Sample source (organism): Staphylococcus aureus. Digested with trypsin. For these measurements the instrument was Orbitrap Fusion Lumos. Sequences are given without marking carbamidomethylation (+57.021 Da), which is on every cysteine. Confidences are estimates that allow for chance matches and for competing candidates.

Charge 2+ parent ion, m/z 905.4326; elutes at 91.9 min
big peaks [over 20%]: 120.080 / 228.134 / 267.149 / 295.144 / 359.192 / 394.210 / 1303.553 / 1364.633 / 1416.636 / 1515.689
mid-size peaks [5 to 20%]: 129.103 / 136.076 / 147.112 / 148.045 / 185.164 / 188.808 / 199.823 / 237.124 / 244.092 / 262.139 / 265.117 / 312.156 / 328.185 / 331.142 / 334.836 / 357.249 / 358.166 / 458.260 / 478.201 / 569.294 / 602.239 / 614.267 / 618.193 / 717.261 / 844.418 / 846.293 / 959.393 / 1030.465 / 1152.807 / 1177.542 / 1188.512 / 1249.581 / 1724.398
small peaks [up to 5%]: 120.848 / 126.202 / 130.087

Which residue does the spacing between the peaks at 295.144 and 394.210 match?
The residue mass of valine (V) is 99.068, which matches the gap of 99.066.

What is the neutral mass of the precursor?
Evaluating 2 × (m/z − 1.00728) gives 1808.851 Da.

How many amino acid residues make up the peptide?
15 residues long.

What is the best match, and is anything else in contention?
FFVIDDEEEVEVPDK [0.90]

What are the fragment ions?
[(120.080, "imm(F)"), (129.103, "y1-H2O"), (130.087, "y1-NH3"), (147.112, "y1"), (262.139, "y2"), (267.149, "a2"), (295.144, "b2"), (312.156, "internal VPD"), (328.185, "internal VID"), (359.192, "y3"), (394.210, "b3"), (458.260, "y4"), (569.294, "y5-H2O"), (1188.512, "y10"), (1303.553, "y11"), (1416.636, "y12"), (1515.689, "y13")]

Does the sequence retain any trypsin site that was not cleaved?
The peptide contains none.

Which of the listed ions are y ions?
y1, y2, y3, y4, y10, y11, y12 and y13.

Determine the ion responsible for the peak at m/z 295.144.
m/z 295.144: b2, the first 2 residues (FF), charge 1+.

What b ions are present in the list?
b2 and b3.